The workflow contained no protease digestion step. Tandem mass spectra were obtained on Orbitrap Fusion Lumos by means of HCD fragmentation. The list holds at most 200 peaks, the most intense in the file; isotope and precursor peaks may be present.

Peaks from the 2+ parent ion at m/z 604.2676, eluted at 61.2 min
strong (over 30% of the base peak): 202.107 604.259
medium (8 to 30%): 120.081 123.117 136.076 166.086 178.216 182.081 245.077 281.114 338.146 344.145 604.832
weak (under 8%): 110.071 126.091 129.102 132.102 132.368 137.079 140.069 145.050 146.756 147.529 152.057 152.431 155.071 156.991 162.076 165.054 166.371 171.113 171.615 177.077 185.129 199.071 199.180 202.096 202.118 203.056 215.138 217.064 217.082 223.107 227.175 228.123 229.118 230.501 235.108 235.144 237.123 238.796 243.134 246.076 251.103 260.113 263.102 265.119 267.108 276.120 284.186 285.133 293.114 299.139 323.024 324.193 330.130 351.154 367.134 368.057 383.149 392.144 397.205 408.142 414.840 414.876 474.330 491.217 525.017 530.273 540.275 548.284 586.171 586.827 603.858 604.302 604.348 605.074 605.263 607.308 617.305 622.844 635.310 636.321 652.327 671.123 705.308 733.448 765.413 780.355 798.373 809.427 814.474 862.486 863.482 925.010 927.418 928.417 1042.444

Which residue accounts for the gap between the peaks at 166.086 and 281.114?
Observed 115.028, residue mass 115.027, matched to aspartate (D).

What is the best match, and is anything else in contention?
EHAPISYEDF
Confidence: 0.99

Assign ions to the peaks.
  166.086 y1
  281.114 y2
  267.108 b2
  338.146 b3
  548.284 b5
  635.310 b6
  798.373 b7
  927.418 b8
  1042.444 b9
  263.102 y2-H2O
  392.144 y3-H2O
  530.273 b5-H2O
  617.305 b6-H2O
  780.355 b7-H2O
  408.142 internal-YED
  705.308 internal-PISYED
  110.071 immonium H
  120.081 immonium F
  136.076 immonium Y
  137.079 immonium Y 13C
  928.417 b8 13C